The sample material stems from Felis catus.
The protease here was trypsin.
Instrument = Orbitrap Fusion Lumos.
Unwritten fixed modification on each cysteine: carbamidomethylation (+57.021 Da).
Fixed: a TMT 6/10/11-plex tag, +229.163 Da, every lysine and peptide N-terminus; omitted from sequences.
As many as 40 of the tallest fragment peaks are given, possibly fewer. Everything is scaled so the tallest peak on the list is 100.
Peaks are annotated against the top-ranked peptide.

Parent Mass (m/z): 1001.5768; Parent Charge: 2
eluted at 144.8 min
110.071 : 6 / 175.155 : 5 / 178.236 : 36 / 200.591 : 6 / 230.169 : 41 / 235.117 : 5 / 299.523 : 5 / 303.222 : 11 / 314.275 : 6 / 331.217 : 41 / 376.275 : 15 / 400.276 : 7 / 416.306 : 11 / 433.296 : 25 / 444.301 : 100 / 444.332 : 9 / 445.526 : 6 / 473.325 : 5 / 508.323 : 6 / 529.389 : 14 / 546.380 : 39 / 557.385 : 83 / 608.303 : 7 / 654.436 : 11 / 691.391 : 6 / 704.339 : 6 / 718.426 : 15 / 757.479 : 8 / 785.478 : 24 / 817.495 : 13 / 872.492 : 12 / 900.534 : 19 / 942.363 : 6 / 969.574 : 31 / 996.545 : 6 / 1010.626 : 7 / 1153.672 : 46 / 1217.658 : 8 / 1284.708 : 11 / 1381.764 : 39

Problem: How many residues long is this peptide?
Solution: Peptide length = 15 residues.

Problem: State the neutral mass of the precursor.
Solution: 2001.139 Da, obtained as 2 × (m/z − 1.00728).

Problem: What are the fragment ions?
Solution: {"230.169": "tag ion", "303.222": "a(1)", "331.217": "b(1)", "376.275": "y(1)", "416.306": "a(2)", "433.296": "y(2)", "444.301": "b(2)", "529.389": "a(3)", "546.380": "y(3)", "557.385": "b(3)", "654.436": "b(4)", "718.426": "y(5)", "757.479": "a(5)", "785.478": "b(5)", "817.495": "y(6)", "900.534": "y(7)-CH4SO", "969.574": "precursor-CH4SO(2+)", "1153.672": "y(10)-CH4SO", "1284.708": "y(11)-CH4SO", "1381.764": "y(12)-CH4SO"}

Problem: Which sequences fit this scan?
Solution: TLLPMPGVM(ox)VGDIGK
P(correct): 0.98
Not ruled out: none

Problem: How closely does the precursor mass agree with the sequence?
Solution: The computed m/z is 1001.5777; the error is therefore -0.9 ppm.